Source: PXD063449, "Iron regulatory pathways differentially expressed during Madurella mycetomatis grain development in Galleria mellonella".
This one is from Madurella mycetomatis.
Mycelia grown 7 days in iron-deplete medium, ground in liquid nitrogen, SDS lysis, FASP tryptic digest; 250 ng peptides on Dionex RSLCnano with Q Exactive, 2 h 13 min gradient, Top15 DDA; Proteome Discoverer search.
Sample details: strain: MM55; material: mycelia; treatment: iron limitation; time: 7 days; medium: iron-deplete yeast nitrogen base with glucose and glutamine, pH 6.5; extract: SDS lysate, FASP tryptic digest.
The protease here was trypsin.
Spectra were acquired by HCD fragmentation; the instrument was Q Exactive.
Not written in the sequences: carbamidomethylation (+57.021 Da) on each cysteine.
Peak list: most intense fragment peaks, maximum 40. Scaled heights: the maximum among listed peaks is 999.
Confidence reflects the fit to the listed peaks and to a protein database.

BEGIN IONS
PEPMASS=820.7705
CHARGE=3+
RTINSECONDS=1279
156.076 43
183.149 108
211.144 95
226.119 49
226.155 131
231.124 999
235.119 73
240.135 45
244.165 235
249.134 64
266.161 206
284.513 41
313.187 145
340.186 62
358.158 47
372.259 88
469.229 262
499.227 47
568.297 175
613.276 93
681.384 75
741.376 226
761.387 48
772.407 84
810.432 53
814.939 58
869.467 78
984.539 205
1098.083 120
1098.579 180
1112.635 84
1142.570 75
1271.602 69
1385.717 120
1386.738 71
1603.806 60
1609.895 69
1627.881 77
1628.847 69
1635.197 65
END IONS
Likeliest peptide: KHPIEEVLESADKPKEEEKPK (high)
Modifications: none
Calculated monoisotopic mass: 2459.2908 Da
Intensity explained: 49%
Protein: Calnexin (MMYC01_207645, A0A175VV02)
Observed mass: 2459.290 Da
Explained peaks: 244.165 -> y2 +PK, 372.259 -> y3 +K, 984.539 -> y8, 1112.635 -> y9 +K, 1385.717 -> y12 +SAD, 1627.881 -> y14 +LE, 1098.083 -> y19^2, 266.161 -> b2 +KH, 226.155 -> y2-H2O, 741.376 -> y6-H2O, 869.467 -> y7-H2O, 249.134 -> b2-NH3, 340.186 -> int PIE, 469.229 -> int PIEE, 568.297 -> int PIEEV, 681.384 -> int PIEEVL, 1098.579 -> y19^2 M+1